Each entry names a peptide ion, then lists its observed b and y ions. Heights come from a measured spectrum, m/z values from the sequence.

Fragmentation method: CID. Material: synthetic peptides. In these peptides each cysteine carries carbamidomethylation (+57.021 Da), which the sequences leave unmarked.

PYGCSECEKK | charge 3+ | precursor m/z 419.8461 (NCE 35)
peak_mz 138.1075, y 4, annotation y2²⁺;
peak_mz 147.1128, y 9, annotation y1;
peak_mz 261.1234, y 8, annotation b2;
peak_mz 275.2078, y 22, annotation y2;
peak_mz 282.6441, y 7, annotation y4²⁺;
peak_mz 318.1448, y 4, annotation b3;
peak_mz 347.1654, y 8, annotation y5²⁺;
peak_mz 390.6815, y 14, annotation y6²⁺;
peak_mz 404.2504, y 53, annotation y3;
peak_mz 478.1755, y 17, annotation b4;
peak_mz 499.2075, y 100, annotation y8²⁺;
peak_mz 556.2128, y 8, annotation b9²⁺;
peak_mz 564.2810, y 24, annotation y4;
peak_mz 565.2075, y 36, annotation b5;
peak_mz 580.7392, y 97, annotation y9²⁺;
peak_mz 693.3236, y 13, annotation y5;
peak_mz 694.2501, y 10, annotation b6;
peak_mz 780.3557, y 3, annotation y6;
peak_mz 854.2808, y 2, annotation b7;
peak_mz 983.3234, y 5, annotation b8

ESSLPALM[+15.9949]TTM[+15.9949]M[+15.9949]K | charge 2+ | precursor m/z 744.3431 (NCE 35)
peak_mz 217.0819, y 1, annotation b2;
peak_mz 294.1482, y 1, annotation y2;
peak_mz 304.1139, y 2, annotation b3;
peak_mz 417.1980, y 5, annotation b4;
peak_mz 441.1836, y 4, annotation y3;
peak_mz 452.2029, y 1, annotation y7²⁺;
peak_mz 487.7214, y 1, annotation y8²⁺;
peak_mz 514.2507, y 1, annotation b5;
peak_mz 536.2478, y 80, annotation y9²⁺;
peak_mz 542.2313, y 4, annotation y4;
peak_mz 585.2878, y 1, annotation b6;
peak_mz 592.7898, y 10, annotation y10²⁺;
peak_mz 636.3058, y 5, annotation y11²⁺;
peak_mz 643.2789, y 11, annotation y5;
peak_mz 679.8218, y 1, annotation y12²⁺;
peak_mz 698.3719, y 3, annotation b7;
peak_mz 790.3143, y 20, annotation y6;
peak_mz 845.4073, y 3, annotation b8;
peak_mz 903.3984, y 12, annotation y7;
peak_mz 946.4550, y 1, annotation b9;
peak_mz 974.4355, y 4, annotation y8;
peak_mz 1047.5027, y 2, annotation b10;
peak_mz 1071.4883, y 100, annotation y9;
peak_mz 1184.5724, y 1, annotation y10;
peak_mz 1194.5381, y 2, annotation b11;
peak_mz 1271.6044, y 1, annotation y11;
peak_mz 1341.5735, y 1, annotation b12;
peak_mz 1358.6365, y 1, annotation y12

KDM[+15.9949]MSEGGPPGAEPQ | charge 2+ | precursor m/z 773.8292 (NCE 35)
peak_mz 244.1292, y 33, annotation y2;
peak_mz 373.1718, y 5, annotation y3;
peak_mz 391.1646, y 2, annotation b3;
peak_mz 398.1542, y 1, annotation b7²⁺;
peak_mz 444.2089, y 1, annotation y4;
peak_mz 475.1913, y 1, annotation b9²⁺;
peak_mz 501.2303, y 2, annotation y5;
peak_mz 522.2051, y 4, annotation b4;
peak_mz 552.2285, y 1, annotation b11²⁺;
peak_mz 587.7470, y 2, annotation b12²⁺;
peak_mz 598.2831, y 7, annotation y6;
peak_mz 609.2371, y 4, annotation b5;
peak_mz 652.2683, y 8, annotation b13²⁺;
peak_mz 695.3359, y 29, annotation y7;
peak_mz 700.7947, y 23, annotation b14²⁺;
peak_mz 738.2797, y 23, annotation b6;
peak_mz 752.3574, y 12, annotation y8;
peak_mz 795.3011, y 6, annotation b7;
peak_mz 809.3788, y 15, annotation y9;
peak_mz 852.3226, y 28, annotation b8;
peak_mz 938.4214, y 5, annotation y10;
peak_mz 949.3754, y 7, annotation b9;
peak_mz 1025.4534, y 4, annotation y11;
peak_mz 1046.4281, y 3, annotation b10;
peak_mz 1103.4496, y 4, annotation b11;
peak_mz 1156.4939, y 2, annotation y12;
peak_mz 1174.4867, y 25, annotation b12;
peak_mz 1303.5293, y 100, annotation y13;
peak_mz 1400.5820, y 1, annotation b14;
peak_mz 1418.5563, y 1, annotation y14

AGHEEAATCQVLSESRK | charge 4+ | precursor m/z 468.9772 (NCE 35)
peak_mz 147.1128, y 3, annotation y1;
peak_mz 152.1106, y 1, annotation y2²⁺;
peak_mz 195.6266, y 4, annotation y3²⁺;
peak_mz 198.0873, y 1, annotation b4²⁺;
peak_mz 240.4731, y 4, annotation y6³⁺;
peak_mz 260.1479, y 1, annotation y4²⁺;
peak_mz 262.6086, y 3, annotation b5²⁺;
peak_mz 266.1248, y 5, annotation b3;
peak_mz 273.4959, y 1, annotation y7³⁺;
peak_mz 298.1272, y 9, annotation b6²⁺;
peak_mz 303.6639, y 12, annotation y5²⁺;
peak_mz 316.1821, y 2, annotation y8³⁺;
peak_mz 333.6457, y 20, annotation b7²⁺;
peak_mz 360.2060, y 13, annotation y6²⁺;
peak_mz 369.5256, y 6, annotation y9³⁺;
peak_mz 384.1696, y 9, annotation b8²⁺;
peak_mz 390.2459, y 11, annotation y3;
peak_mz 395.1674, y 4, annotation b4;
peak_mz 403.2082, y 45, annotation y10³⁺;
peak_mz 409.7402, y 9, annotation y7²⁺;
peak_mz 426.8872, y 21, annotation y11³⁺;
peak_mz 450.5663, y 12, annotation y12³⁺;
peak_mz 473.7694, y 5, annotation y8²⁺;
peak_mz 493.5804, y 3, annotation y13³⁺;
peak_mz 519.2885, y 44, annotation y4;
peak_mz 524.2100, y 34, annotation b5;
peak_mz 528.2142, y 6, annotation b10²⁺;
peak_mz 536.5947, y 3, annotation y14³⁺;
peak_mz 553.7848, y 68, annotation y9²⁺;
peak_mz 576.2653, y 26, annotation b16³⁺;
peak_mz 582.2809, y 13, annotation y15³⁺;
peak_mz 595.2471, y 36, annotation b6;
peak_mz 601.2881, y 17, annotation y16³⁺;
peak_mz 604.3086, y 100, annotation y10²⁺;
peak_mz 606.3206, y 38, annotation y5;
peak_mz 634.2904, y 2, annotation b12²⁺;
peak_mz 639.8271, y 33, annotation y11²⁺;
peak_mz 666.2842, y 18, annotation b7;
peak_mz 675.3457, y 8, annotation y12²⁺;
peak_mz 677.8065, y 3, annotation b13²⁺;
peak_mz 719.4046, y 16, annotation y6;
peak_mz 742.3278, y 1, annotation b14²⁺;
peak_mz 767.3318, y 3, annotation b8;
peak_mz 804.3883, y 1, annotation y14²⁺;
peak_mz 818.4730, y 1, annotation y7;
peak_mz 872.9178, y 1, annotation y15²⁺;
peak_mz 927.3625, y 1, annotation b9;
peak_mz 1106.5623, y 1, annotation y9;
peak_mz 1154.4895, y 1, annotation b11;
peak_mz 1207.6100, y 1, annotation y10

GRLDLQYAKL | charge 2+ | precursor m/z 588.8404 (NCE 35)
peak_mz 214.1299, y 1, annotation b2;
peak_mz 260.1969, y 13, annotation y2;
peak_mz 278.1661, y 1, annotation b5²⁺;
peak_mz 327.2139, y 1, annotation b3;
peak_mz 331.2340, y 5, annotation y3;
peak_mz 342.1954, y 1, annotation b6²⁺;
peak_mz 368.2236, y 1, annotation y6²⁺;
peak_mz 423.7271, y 6, annotation b7²⁺;
peak_mz 442.2408, y 20, annotation b4;
peak_mz 459.2456, y 5, annotation b8²⁺;
peak_mz 482.2791, y 1, annotation y8²⁺;
peak_mz 494.2973, y 7, annotation y4;
peak_mz 523.2931, y 3, annotation b9²⁺;
peak_mz 555.3250, y 5, annotation b5;
peak_mz 560.3297, y 1, annotation y9²⁺;
peak_mz 622.3559, y 1, annotation y5;
peak_mz 683.3835, y 26, annotation b6;
peak_mz 735.4399, y 13, annotation y6;
peak_mz 846.4468, y 31, annotation b7;
peak_mz 850.4669, y 1, annotation y7;
peak_mz 917.4839, y 100, annotation b8;
peak_mz 963.5510, y 2, annotation y8;
peak_mz 1045.5789, y 4, annotation b9

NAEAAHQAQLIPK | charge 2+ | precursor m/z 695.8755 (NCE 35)
peak_mz 244.1656, y 36, annotation y2;
peak_mz 315.1299, y 3, annotation b3;
peak_mz 335.2183, y 1, annotation y6²⁺;
peak_mz 357.2496, y 5, annotation y3;
peak_mz 386.1670, y 2, annotation b4;
peak_mz 397.1830, y 1, annotation b8²⁺;
peak_mz 399.2476, y 1, annotation y7²⁺;
peak_mz 457.2041, y 2, annotation b5;
peak_mz 461.2123, y 4, annotation b9²⁺;
peak_mz 467.7771, y 3, annotation y8²⁺;
peak_mz 470.3337, y 3, annotation y4;
peak_mz 503.2956, y 2, annotation y9²⁺;
peak_mz 517.7543, y 8, annotation b10²⁺;
peak_mz 538.8142, y 7, annotation y10²⁺;
peak_mz 574.2964, y 1, annotation b11²⁺;
peak_mz 594.2631, y 12, annotation b6;
peak_mz 598.3923, y 3, annotation y5;
peak_mz 603.3355, y 5, annotation y11²⁺;
peak_mz 622.8228, y 1, annotation b12²⁺;
peak_mz 638.8541, y 3, annotation y12²⁺;
peak_mz 669.4294, y 9, annotation y6;
peak_mz 722.3217, y 7, annotation b7;
peak_mz 793.3588, y 5, annotation b8;
peak_mz 797.4880, y 11, annotation y7;
peak_mz 921.4173, y 9, annotation b9;
peak_mz 934.5469, y 20, annotation y8;
peak_mz 1005.5840, y 10, annotation y9;
peak_mz 1034.5013, y 20, annotation b10;
peak_mz 1076.6211, y 7, annotation y10;
peak_mz 1147.5854, y 100, annotation b11;
peak_mz 1205.6637, y 2, annotation y11;
peak_mz 1244.6382, y 1, annotation b12

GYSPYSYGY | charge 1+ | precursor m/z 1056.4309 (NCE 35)
peak_mz 308.1241, y 1, annotation b3;
peak_mz 402.1660, y 1, annotation y3;
peak_mz 405.1768, y 1, annotation b4;
peak_mz 489.1980, y 3, annotation y4;
peak_mz 568.2402, y 8, annotation b5;
peak_mz 652.2613, y 1, annotation y5;
peak_mz 655.2722, y 13, annotation b6;
peak_mz 749.3141, y 100, annotation y6;
peak_mz 818.3356, y 59, annotation b7;
peak_mz 836.3461, y 36, annotation y7;
peak_mz 875.3570, y 21, annotation b8;
peak_mz 999.4094, y 1, annotation y8

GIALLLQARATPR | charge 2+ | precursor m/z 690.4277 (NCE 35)
peak_mz 242.1499, y 42, annotation b3;
peak_mz 272.1717, y 31, annotation y2;
peak_mz 336.2010, y 2, annotation y6²⁺;
peak_mz 355.2340, y 52, annotation b4;
peak_mz 373.2194, y 23, annotation y3;
peak_mz 400.2303, y 12, annotation y7²⁺;
peak_mz 444.2565, y 29, annotation y4;
peak_mz 468.3181, y 42, annotation b5;
peak_mz 513.3143, y 16, annotation y9²⁺;
peak_mz 569.8564, y 15, annotation y10²⁺;
peak_mz 581.4021, y 27, annotation b6;
peak_mz 600.3576, y 13, annotation y5;
peak_mz 603.3719, y 14, annotation b12²⁺;
peak_mz 605.3749, y 41, annotation y11²⁺;
peak_mz 661.9170, y 100, annotation y12²⁺;
peak_mz 671.3947, y 16, annotation y6;
peak_mz 709.4607, y 5, annotation b7;
peak_mz 780.4978, y 5, annotation b8;
peak_mz 799.4533, y 16, annotation y7;
peak_mz 912.5374, y 16, annotation y8;
peak_mz 936.5989, y 49, annotation b9;
peak_mz 1007.6360, y 22, annotation b10;
peak_mz 1025.6215, y 17, annotation y9;
peak_mz 1108.6837, y 70, annotation b11;
peak_mz 1138.7054, y 8, annotation y10;
peak_mz 1205.7365, y 7, annotation b12;
peak_mz 1209.7427, y 2, annotation y11

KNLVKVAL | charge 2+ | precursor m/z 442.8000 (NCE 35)
peak_mz 132.1019, y 4, annotation y1;
peak_mz 203.1390, y 18, annotation y2;
peak_mz 228.1525, y 4, annotation b4²⁺;
peak_mz 243.1452, y 5, annotation b2;
peak_mz 265.1891, y 1, annotation y5²⁺;
peak_mz 292.2000, y 1, annotation b5²⁺;
peak_mz 302.2074, y 4, annotation y3;
peak_mz 341.7342, y 4, annotation b6²⁺;
peak_mz 356.2292, y 6, annotation b3;
peak_mz 377.2527, y 25, annotation b7²⁺;
peak_mz 378.7525, y 1, annotation y7²⁺;
peak_mz 430.3024, y 16, annotation y4;
peak_mz 455.2976, y 18, annotation b4;
peak_mz 529.3708, y 20, annotation y5;
peak_mz 583.3926, y 14, annotation b5;
peak_mz 642.4549, y 26, annotation y6;
peak_mz 682.4610, y 25, annotation b6;
peak_mz 753.4981, y 5, annotation b7;
peak_mz 756.4978, y 100, annotation y7